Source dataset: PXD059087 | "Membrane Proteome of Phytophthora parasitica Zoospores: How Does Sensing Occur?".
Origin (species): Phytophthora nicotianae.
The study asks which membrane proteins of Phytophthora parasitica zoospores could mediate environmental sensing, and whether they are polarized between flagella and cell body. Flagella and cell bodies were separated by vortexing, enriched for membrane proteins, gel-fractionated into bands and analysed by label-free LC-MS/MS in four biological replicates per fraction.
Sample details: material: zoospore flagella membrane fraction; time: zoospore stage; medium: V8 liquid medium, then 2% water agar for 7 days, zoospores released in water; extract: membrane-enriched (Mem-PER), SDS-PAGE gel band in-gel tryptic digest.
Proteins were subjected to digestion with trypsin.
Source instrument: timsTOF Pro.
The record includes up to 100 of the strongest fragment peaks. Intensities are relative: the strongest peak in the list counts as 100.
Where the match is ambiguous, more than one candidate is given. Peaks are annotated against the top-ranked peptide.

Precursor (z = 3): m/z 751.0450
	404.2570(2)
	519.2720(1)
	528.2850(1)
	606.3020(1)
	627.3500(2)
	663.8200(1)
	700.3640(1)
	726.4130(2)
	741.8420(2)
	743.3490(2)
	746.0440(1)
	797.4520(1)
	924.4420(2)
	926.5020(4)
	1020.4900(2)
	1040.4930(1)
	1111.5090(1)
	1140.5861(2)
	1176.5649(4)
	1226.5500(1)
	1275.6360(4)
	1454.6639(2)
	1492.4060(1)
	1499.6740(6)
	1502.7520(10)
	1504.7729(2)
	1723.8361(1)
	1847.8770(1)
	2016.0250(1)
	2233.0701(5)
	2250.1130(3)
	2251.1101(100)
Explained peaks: y4 at 404.2570, y5 +D at 519.2720, y9 at 1040.4930, y10 +A at 1111.5090, y11 +D at 1226.5500, y13 +EV at 1454.6639, y16 +VVA at 1723.8361, b5 at 528.2850, b6 +V at 627.3500, b7 +V at 726.4130, b8 +A at 797.4520, b9 +E at 926.5020, b11 +VD at 1140.5861, b13(2+) +AD at 663.8200, b17 at 1847.8770, b17(2+) at 924.4420, parent at 2251.1101
Match: KADNVVVAEVDADN(deam)YKDLGSK (0.95)
Modified residues: deamidation on N14
Calculated monoisotopic mass: 2250.1016 Da
Bond coverage: 11 of 20
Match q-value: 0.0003
Order not shown by the fragments: K1-V5, N14-K16, L18-K21